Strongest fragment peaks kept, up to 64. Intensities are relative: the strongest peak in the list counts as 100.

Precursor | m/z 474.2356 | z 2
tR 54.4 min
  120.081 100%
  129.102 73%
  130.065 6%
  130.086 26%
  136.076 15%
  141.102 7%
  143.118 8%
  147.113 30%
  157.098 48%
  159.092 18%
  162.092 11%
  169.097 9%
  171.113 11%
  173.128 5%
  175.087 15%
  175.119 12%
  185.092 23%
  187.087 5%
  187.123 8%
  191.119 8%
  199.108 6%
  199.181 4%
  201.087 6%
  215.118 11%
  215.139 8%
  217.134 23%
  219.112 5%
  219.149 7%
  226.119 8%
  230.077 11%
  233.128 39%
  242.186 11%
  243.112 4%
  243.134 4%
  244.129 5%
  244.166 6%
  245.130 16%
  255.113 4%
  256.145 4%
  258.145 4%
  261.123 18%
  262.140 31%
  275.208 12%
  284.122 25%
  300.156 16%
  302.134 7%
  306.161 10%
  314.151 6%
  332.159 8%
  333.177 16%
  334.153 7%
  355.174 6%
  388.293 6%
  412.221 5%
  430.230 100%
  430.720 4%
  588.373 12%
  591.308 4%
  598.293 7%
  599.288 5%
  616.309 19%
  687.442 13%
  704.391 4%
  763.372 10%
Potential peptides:
  SPFWPADK - 0.99
PTMs: none
Calculated monoisotopic mass: 946.4549 Da
Precursor error: +1.9 ppm
Share of listed intensity explained: 65%
Protein match: adenosylhomocysteine nucleosidase (TDE_0105, Q73RI3)
Measured neutral mass: 946.457 Da
Order not shown by the fragments: none
Fragment assignments:
  120.081 100% imm. F
  129.102 73% y1-H2O
  130.065 6% unknown
  130.086 26% y1-NH3
  136.076 15% unknown
  141.102 7% PA-CO internal
  143.118 8% unknown
  147.113 30% y1
  157.098 48% a2
  159.092 18% imm. W
  162.092 11% unknown
  169.097 9% PA internal
  171.113 11% unknown
  173.128 5% unknown
  175.087 15% unknown
  175.119 12% unknown
  185.092 23% b2
  187.087 5% unknown
  187.123 8% unknown
  191.119 8% unknown
  199.108 6% unknown
  199.181 4% unknown
  201.087 6% unknown
  215.118 11% unknown
  215.139 8% unknown
  217.134 23% PF-CO internal
  219.112 5% unknown
  219.149 7% unknown
  226.119 8% unknown
  230.077 11% unknown
  233.128 39% unknown
  242.186 11% unknown
  243.112 4% unknown
  243.134 4% unknown
  244.129 5% y2-H2O
  244.166 6% unknown
  245.130 16% PF internal
  255.113 4% unknown
  256.145 4% unknown
  258.145 4% unknown
  261.123 18% unknown
  262.140 31% y2
  275.208 12% unknown
  284.122 25% PAD internal
  300.156 16% unknown
  302.134 7% unknown
  306.161 10% FW-CO internal
  314.151 6% b3-H2O
  332.159 8% b3
  333.177 16% y3
  334.153 7% FW internal
  355.174 6% WPA internal
  388.293 6% unknown
  412.221 5% y4-H2O
  430.230 100% y4
  430.720 4% y7++
  588.373 12% unknown
  591.308 4% unknown
  598.293 7% y5-H2O
  599.288 5% y5-NH3
  616.309 19% y5
  687.442 13% unknown
  704.391 4% unknown
  763.372 10% y6

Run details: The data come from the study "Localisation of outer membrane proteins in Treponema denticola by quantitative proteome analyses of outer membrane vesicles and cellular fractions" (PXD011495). The biological material was derived from Treponema denticola ATCC 35405. Recorded for this sample: strain: ATCC 35405. Proteins were proteolysed with trypsin. The fragmentation method was HCD, and the measurements were made on Q Exactive.